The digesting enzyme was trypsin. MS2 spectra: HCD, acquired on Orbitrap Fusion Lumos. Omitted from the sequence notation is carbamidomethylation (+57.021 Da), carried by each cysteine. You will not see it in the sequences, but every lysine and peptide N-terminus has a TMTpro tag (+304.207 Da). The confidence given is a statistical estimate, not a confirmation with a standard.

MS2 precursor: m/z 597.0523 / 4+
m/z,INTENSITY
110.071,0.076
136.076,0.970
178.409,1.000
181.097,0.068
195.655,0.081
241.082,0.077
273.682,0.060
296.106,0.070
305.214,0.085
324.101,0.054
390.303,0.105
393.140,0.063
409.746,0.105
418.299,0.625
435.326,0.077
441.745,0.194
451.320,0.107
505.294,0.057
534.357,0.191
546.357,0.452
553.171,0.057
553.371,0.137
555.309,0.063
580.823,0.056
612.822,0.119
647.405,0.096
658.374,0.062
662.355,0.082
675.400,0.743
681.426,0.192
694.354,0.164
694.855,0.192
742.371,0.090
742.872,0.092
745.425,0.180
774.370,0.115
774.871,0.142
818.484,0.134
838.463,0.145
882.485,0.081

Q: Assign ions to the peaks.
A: 110.071 (imm(H)) | 136.076 (imm(Y)) | 296.106 (int YC-CO) | 305.214 (whole tag) | 324.101 (int YC) | 390.303 (a1+) | 393.140 (int YDN) | 409.746 (y4-CH4SO++) | 418.299 (b1+) | 441.745 (y4++) | 451.320 (y1+) | 534.357 (y2-CH4SO+) | 546.357 (b2+) | 553.171 (int CYDN) | 555.309 (y6++) | 580.823 (y7-CH4SO++) | 612.822 (y7++) | 647.405 (a3+) | 658.374 (b3-NH3+) | 662.355 (y8-CH4SO++) | 675.400 (b3+) | 681.426 (y3-CH4SO+) | 694.354 (y8++) | 694.855 (y8++ M+1) | 742.371 (y9-CH4SO++) | 742.872 (y9-CH4SO++ M+1) | 745.425 (y3+) | 774.370 (y9++) | 774.871 (y9++ M+1) | 818.484 (y4-CH4SO+) | 838.463 (b4+) | 882.485 (y4+)

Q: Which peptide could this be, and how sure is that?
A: IQEYCYDNIHFM[Oxidation]K (secure, 99%)

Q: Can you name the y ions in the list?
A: y1, y3, y4, y6, y7, y8 and y9.

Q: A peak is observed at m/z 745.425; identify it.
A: That's y3+ at m/z 745.425, in other words the last 3 residues (FMK), charge 1+.